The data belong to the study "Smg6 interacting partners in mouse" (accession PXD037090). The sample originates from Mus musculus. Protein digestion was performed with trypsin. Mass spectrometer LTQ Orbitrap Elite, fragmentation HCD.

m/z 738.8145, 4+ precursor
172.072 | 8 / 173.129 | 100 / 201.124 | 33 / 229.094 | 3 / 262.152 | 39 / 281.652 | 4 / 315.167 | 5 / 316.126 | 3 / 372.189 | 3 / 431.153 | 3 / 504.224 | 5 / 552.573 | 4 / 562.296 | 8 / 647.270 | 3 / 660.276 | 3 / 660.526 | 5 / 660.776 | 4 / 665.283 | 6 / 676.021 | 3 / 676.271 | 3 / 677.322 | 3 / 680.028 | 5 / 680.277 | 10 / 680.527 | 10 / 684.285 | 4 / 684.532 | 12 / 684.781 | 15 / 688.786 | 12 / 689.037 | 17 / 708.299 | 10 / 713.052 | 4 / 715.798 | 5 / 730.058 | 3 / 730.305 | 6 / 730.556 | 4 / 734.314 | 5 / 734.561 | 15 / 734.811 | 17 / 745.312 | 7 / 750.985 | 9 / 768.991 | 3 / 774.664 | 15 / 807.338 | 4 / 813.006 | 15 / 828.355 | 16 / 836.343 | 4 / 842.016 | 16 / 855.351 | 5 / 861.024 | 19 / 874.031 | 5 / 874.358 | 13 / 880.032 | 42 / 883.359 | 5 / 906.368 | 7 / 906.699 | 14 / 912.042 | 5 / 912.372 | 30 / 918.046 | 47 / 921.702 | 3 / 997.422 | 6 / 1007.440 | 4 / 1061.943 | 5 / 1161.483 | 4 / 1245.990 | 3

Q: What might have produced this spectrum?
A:
1. SLNGGSDAQESNHPQHNGDSNEDGKDSR (confident, 99%)

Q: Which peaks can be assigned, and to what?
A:
262.152 → y(2)
562.296 → y(5)
281.652 → y(5)++
677.322 → y(6)
1007.440 → y(9)
504.224 → y(9)++
647.270 → y(12)++
715.798 → y(13)++
828.355 → y(15)++
552.573 → y(15)+++
997.422 → y(18)++
665.283 → y(18)+++
1061.943 → y(19)++
708.299 → y(19)+++
750.985 → y(20)+++
1161.483 → y(21)++
774.664 → y(21)+++
813.006 → y(22)+++
842.016 → y(23)+++
861.024 → y(24)+++
880.032 → y(25)+++
660.276 → y(25)++++
918.046 → y(26)+++
688.786 → y(26)++++
201.124 → b(2)
315.167 → b(3)
372.189 → b(4)
173.129 → a(2)
734.314 → precursor-H2O++++
734.561 → precursor-NH3++++
172.072 → internal-NG
229.094 → internal-NGG
316.126 → internal-NGGS
660.526 → y(25)++++ M+1
660.776 → y(25)++++ M+2
689.037 → y(26)++++ M+1
734.811 → precursor-NH3++++ M+1